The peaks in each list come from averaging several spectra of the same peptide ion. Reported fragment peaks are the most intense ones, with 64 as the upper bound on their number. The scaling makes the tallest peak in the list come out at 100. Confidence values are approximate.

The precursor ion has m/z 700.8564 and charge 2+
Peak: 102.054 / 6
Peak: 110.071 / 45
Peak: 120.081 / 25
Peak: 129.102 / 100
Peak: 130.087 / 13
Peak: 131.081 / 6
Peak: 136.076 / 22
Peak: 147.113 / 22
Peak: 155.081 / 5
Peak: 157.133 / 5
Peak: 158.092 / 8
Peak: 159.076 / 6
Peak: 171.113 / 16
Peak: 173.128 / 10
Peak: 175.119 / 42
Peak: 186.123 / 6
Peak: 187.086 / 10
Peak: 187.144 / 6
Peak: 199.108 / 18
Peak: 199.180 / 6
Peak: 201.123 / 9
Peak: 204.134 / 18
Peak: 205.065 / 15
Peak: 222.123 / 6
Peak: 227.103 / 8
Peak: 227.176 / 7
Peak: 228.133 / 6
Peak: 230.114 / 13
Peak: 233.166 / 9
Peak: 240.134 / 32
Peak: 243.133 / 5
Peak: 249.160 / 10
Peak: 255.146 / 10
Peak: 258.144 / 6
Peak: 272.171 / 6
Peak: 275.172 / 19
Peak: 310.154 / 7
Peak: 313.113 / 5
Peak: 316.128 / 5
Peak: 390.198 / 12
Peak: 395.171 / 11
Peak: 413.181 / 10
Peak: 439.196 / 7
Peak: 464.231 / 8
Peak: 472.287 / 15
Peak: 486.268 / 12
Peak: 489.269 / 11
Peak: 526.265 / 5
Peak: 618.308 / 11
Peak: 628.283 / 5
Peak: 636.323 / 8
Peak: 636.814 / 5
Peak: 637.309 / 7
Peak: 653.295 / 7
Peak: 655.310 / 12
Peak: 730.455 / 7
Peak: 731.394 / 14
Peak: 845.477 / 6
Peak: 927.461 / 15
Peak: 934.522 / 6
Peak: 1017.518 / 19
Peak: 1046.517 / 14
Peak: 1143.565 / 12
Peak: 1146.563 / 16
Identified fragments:
y1 +K: 147.113
y2 +G: 204.134
y3 +A: 275.172
y4 +D: 390.198
y5 +V: 489.269
y6 +E: 618.308
y7 +L: 731.394
y9 +T(+27.99)W: 1046.517
y10 +P: 1143.565
b2 +EK: 258.144
y1-H2O: 129.102
y1-NH3: 130.087
y2-H2O: 186.123
b2-H2O: 240.134
b5-NH3: 653.295
a1: 102.054
internal-PT(+27.99)W-H2O: 395.171
internal-PT(+27.99)W: 413.181
internal-PT(+27.99)WL: 526.265
internal-PT(+27.99)WLE: 655.310
Candidate: EKPT(+27.99)WLEVDAGK
P(correct): 0.99
Chemical formula: C63H97N15O21; Calculated monoisotopic mass: 1399.6983 Da; Backbone bonds with an ion: 9 of 11; Protein's organism: Escherichia coli

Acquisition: organism=Escherichia coli. Precursor fragmentation: HCD.